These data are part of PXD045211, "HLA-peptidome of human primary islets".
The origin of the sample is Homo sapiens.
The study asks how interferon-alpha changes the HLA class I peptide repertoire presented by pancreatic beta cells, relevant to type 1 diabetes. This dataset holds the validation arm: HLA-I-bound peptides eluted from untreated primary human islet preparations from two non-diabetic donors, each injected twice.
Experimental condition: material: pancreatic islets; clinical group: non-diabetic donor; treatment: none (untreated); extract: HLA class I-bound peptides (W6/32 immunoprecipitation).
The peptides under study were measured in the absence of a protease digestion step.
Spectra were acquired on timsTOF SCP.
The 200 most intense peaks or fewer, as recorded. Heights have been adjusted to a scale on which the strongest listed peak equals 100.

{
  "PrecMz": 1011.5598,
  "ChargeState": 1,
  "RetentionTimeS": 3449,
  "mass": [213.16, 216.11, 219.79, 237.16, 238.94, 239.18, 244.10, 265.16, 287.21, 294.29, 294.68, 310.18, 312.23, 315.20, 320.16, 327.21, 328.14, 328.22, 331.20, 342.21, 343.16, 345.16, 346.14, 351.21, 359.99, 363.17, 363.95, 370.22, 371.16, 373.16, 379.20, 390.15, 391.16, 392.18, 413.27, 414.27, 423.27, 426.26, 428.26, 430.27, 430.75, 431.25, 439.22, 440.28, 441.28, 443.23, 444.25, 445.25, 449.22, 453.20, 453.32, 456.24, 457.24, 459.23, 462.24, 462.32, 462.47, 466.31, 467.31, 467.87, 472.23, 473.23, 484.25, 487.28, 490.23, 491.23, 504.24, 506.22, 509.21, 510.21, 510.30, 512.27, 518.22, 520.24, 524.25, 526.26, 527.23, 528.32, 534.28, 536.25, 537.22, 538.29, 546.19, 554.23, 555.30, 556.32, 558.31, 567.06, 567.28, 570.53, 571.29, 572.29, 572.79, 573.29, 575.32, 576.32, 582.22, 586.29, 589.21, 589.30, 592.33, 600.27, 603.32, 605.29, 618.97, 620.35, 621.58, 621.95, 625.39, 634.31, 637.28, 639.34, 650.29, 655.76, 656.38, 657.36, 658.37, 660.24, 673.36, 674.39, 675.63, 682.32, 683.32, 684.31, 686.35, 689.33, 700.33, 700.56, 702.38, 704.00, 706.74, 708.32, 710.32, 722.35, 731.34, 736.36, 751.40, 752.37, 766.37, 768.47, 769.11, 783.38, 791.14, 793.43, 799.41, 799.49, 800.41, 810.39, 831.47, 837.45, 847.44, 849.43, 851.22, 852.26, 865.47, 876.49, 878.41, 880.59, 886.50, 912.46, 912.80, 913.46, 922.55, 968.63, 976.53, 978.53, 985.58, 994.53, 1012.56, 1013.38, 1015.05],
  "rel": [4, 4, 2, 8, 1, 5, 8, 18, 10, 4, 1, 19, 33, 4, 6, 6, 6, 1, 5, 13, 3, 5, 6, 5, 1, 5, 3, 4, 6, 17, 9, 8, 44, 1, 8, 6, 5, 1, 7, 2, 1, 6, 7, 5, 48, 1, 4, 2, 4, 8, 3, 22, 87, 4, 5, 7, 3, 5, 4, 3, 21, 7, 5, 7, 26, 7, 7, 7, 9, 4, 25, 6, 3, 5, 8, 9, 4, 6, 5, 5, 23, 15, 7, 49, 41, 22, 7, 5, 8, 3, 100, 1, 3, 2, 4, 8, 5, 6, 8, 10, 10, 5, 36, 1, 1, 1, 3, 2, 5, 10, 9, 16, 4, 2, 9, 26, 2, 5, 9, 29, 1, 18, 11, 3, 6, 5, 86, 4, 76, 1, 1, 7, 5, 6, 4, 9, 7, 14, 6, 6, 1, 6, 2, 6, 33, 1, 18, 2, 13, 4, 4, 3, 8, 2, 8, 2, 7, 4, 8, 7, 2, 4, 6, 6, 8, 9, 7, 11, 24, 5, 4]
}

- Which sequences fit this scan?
  VLVENFYK
Chance of being right: 99%

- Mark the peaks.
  [(310.18, "y(2)"), (457.24, "y(3)"), (571.29, "y(4)"), (700.33, "y(5)"), (799.41, "y(6)"), (912.46, "y(7)"), (213.16, "b(2)"), (312.23, "b(3)"), (441.28, "b(4)"), (555.30, "b(5)"), (702.38, "b(6)"), (865.47, "b(7)"), (682.32, "y(5)-18"), (423.27, "b(4)-18"), (538.29, "b(5)-17"), (847.44, "b(7)-18"), (674.39, "a(6)"), (837.45, "a(7)"), (994.53, "parent-17"), (342.21, "internal LVE"), (343.16, "internal VEN"), (391.16, "internal ENF"), (456.24, "internal LVEN"), (490.23, "internal VENF"), (554.23, "internal ENFY"), (491.23, "internal VENF iso1"), (556.32, "b(5) iso1"), (572.29, "y(4) iso1"), (683.32, "y(5)-18 iso1"), (800.41, "y(6) iso1"), (913.46, "y(7) iso1")]